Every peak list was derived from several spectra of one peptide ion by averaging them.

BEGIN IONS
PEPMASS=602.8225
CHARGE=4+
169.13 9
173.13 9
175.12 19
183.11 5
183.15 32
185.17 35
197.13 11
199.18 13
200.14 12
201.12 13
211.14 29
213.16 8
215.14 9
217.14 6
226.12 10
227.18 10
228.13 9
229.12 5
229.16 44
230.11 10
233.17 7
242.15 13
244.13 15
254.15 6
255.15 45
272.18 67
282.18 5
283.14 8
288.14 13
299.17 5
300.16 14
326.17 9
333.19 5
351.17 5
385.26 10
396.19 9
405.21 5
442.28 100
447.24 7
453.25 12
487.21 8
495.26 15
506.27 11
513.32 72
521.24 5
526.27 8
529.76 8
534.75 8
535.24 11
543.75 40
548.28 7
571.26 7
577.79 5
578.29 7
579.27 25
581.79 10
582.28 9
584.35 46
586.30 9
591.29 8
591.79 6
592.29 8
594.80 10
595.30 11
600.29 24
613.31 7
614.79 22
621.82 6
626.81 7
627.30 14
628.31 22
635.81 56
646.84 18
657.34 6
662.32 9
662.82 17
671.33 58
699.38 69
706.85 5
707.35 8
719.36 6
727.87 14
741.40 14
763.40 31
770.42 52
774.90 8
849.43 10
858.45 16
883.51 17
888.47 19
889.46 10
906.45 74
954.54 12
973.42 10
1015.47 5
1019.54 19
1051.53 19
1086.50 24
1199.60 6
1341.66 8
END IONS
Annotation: 175.12 (y1 +R); 272.18 (y2 +P); 385.26 (y3 +L); 442.28 (y4 +G); 513.32 (y5 +A); 584.35 (y6 +A); 699.38 (y7 +D); 770.42 (y8 +A); 883.51 (y9 +L); 954.54 (y10 +A); 201.12 (b2 +IS); 1015.47 (b9); 1086.50 (b10 +A); 543.75 (b10^2); 1199.60 (b11 +L); 600.29 (b11^2); 635.81 (b12^2 +A); 1341.66 (b13 +A); 671.33 (b13^2); 727.87 (b14^2 +L); 763.40 (b15^2 +A); 255.15 (y2-NH3); 183.11 (b2-H2O); 534.75 (b10-H2O^2); 535.24 (b10-NH3^2); 591.29 (b11-H2O^2); 591.79 (b11-NH3^2); 626.81 (b12-H2O^2); 627.30 (b12-NH3^2); 662.32 (b13-H2O^2); 662.82 (b13-NH3^2); 719.36 (b14-NH3^2); 173.13 (a2); 183.15 (internal-LP-CO); 211.14 (internal-LP); 242.15 (internal-AGL); 299.17 (internal-NAL); 300.16 (internal-LAD); 592.29 (b11-NH3^2 iso1)
Peptide matches:
1) ISGQHNYTNALAALALADAAGLPR, 0.50
2) LSGQHNYTNALAALALADAAGLPR, 0.50

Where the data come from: The sample comes from Escherichia coli. Fragmentation mode: HCD.